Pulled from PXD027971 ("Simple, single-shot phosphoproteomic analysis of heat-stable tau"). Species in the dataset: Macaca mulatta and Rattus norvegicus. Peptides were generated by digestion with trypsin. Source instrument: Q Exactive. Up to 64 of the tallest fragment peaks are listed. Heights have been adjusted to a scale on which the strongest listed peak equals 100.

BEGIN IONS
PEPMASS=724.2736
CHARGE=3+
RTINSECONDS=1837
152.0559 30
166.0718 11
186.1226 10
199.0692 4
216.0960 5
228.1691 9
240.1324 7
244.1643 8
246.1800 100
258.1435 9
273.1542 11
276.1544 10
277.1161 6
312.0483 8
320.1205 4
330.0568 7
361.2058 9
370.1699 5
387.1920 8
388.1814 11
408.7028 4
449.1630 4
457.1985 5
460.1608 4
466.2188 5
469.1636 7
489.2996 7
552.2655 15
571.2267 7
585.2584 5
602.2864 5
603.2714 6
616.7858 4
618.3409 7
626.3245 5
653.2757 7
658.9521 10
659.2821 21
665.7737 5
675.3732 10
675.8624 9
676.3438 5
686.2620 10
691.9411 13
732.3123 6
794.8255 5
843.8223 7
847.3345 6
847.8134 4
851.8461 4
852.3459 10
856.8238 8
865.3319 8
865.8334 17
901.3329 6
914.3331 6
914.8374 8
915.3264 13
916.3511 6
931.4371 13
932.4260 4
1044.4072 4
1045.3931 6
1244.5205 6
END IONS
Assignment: SGKNSQEDS[Phospho]EDS[Phospho]EEKDVK (95%)
Modified residues: phosphorylation on S9 and phosphorylation on S12
Precursor error: +0.1 ppm
Explained intensity: 37%
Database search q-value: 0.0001
Stretches of unproven order: S1-K3, S5-Q6, E7-E13, V17-K18
Fragment assignments:
246.1800  y2
931.4371  y8-H3PO4
273.1542  b3
228.1691  y2-H2O
361.2058  y3
387.1920  b4
914.8374  b16-H3PO4++ isotope
843.8223  y14-H3PO4++
489.2996  y4
618.3409  y5
914.3331  b16-H3PO4++
466.2188  y8-H3PO4++
585.2584  b6-NH3
602.2864  b6
370.1699  b4-NH3
457.1985  b5-NH3
1044.4072  b10-H3PO4
460.1608  internal-SQED
408.7028  y7-H3PO4++